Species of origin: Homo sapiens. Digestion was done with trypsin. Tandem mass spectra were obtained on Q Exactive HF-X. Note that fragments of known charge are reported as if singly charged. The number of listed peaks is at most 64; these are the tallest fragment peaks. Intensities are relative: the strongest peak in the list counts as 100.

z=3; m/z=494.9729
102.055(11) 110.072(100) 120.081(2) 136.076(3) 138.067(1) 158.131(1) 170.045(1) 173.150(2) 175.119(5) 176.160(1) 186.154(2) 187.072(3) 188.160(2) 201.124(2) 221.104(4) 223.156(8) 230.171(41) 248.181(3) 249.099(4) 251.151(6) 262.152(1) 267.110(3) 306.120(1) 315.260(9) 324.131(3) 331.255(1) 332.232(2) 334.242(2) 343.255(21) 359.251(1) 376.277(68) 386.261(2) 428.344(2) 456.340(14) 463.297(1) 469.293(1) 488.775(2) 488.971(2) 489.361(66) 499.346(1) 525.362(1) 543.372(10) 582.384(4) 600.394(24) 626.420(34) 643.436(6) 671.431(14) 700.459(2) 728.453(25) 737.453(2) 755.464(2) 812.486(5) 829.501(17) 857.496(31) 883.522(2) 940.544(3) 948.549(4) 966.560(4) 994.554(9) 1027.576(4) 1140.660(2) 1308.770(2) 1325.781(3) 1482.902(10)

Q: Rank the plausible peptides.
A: (tmt)-LLQADSHIK(tmt) - 0.95

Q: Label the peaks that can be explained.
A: imm H = 110.07; y1 = 376.28; y2 = 489.36; whole tag = 230.17; y3 = 626.42; b6 = 857.50; b1 = 343.26; a6 = 829.50; b2 = 456.34; prec = 1482.90; b7 = 994.55; a1 = 315.26; internal HI-CO = 223.16; internal HI = 251.15; y7 = 1027.58; a7 = 966.56; internal AD = 187.07; y8 = 1140.66; a2 = 428.34; prec-H2O³⁺ = 488.97; b7-H2O²⁺ = 488.78; y1-NH3 = 359.25

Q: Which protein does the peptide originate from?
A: Probable E3 ubiquitin-protein ligase HERC6 (HERC6, Q8IVU3), residues 635 to 643.

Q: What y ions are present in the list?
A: y1, y2, y3, y7 and y8.